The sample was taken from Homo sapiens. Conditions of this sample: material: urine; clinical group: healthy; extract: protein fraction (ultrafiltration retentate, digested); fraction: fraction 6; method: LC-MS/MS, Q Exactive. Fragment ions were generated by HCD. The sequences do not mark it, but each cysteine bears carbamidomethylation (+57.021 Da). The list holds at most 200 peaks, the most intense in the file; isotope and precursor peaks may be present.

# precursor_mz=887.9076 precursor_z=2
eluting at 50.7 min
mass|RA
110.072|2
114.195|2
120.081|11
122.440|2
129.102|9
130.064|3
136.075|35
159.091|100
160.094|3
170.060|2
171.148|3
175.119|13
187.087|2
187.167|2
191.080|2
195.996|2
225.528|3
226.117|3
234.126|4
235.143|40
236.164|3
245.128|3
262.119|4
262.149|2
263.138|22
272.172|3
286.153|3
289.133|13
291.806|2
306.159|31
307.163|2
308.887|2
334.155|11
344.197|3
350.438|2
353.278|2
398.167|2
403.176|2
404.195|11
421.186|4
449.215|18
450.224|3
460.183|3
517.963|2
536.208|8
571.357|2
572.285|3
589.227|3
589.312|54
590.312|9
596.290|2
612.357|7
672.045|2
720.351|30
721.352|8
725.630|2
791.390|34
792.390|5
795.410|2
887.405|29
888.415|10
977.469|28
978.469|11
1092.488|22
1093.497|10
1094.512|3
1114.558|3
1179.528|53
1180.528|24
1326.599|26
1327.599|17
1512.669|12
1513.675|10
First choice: YVWFSDWAMPSVMR
Conf.: confident
Alternative assignments: nothing close
Modifications: none
Molecular formula: C84H115N19O20S2
Species: Homo sapiens
Residues whose order the peaks leave open: Y1-V2, P10-V12
Peak annotations: Imm-F 120.081, Imm-Y 136.075, Imm-W 159.091, Imm-W isotope 160.094, y1 175.119, a2 235.143, b2-H2O 245.128, b2 263.138, int VW 286.153, y2-NH3 289.133, y2 306.159, y2 isotope 307.163, int WF 334.155, int WFS-H2O 403.176, int WFS 421.186, b3 449.215, int SDWA 460.183, y5-NH3 572.285, y5 589.312, y5 isotope 590.312, b4 596.290, y6 720.351, y6 isotope 721.352, y7 791.390, y7 isotope 792.390, y8 977.469, y8 isotope 978.469, y9 1092.488, y9 isotope 1093.497, y10 1179.528, y10 isotope 1180.528, y11 1326.599, y11 isotope 1327.599, y12 1512.669, y12 isotope 1513.675